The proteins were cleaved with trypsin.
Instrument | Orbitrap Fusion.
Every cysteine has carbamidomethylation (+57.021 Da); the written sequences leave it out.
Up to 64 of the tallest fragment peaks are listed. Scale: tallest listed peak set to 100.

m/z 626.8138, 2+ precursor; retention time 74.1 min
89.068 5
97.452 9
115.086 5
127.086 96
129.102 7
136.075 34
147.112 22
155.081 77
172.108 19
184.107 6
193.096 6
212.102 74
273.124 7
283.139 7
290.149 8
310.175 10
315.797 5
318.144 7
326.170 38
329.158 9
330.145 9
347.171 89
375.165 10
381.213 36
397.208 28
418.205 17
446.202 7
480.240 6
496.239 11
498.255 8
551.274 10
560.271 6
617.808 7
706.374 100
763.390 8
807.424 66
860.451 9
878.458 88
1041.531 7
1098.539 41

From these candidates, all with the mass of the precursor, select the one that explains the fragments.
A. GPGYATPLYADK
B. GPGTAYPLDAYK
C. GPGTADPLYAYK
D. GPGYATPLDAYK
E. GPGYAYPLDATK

D; GPGYATPLDAYK.

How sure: confident, 99%
Peak annotations: a2+ (127.086) | y1-H2O+ (129.102) | Y immonium (136.075) | y1+ (147.112) | b2+ (155.081) | a3+ (184.107) | b3+ (212.102) | y2+ (310.175) | PGY internal (318.144) | PLD internal (326.170) | a4+ (347.171) | b4+ (375.165) | y3+ (381.213) | PLDA internal (397.208) | a5+ (418.205) | b5+ (446.202) | y4+ (496.239) | PLDAY internal (560.271) | p-H2O++ (617.808) | y6+ (706.374) | y7+ (807.424) | y8-H2O+ (860.451) | y8+ (878.458) | y9+ (1041.531) | y10+ (1098.539)